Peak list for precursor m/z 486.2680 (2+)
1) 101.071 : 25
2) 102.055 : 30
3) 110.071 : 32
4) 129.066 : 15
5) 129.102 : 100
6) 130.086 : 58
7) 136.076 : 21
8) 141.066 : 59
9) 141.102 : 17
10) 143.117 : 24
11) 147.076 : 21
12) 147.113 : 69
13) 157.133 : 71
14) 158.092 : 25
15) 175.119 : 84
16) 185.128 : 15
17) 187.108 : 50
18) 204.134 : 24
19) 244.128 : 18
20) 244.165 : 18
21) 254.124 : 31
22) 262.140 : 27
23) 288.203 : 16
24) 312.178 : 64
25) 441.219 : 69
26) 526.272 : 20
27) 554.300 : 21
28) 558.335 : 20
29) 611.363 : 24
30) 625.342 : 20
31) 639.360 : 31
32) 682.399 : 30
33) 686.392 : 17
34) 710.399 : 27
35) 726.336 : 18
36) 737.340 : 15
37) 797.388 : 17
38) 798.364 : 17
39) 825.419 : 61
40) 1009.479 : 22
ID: [Carbamidomethyl]-NRPTLADK [doubtful, 30%]
Labelled peaks:
m/z 147.113: y1
m/z 262.140: y2
m/z 526.272: b4
m/z 639.360: b5
m/z 710.399: b6
m/z 825.419: b7
m/z 129.102: y1-H2O
m/z 130.086: y1-NH3
m/z 244.128: y2-H2O
m/z 611.363: a5
m/z 682.399: a6

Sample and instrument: Digested with trypsin. Fragmentation was carried out by HCD, with Q Exactive as the instrument.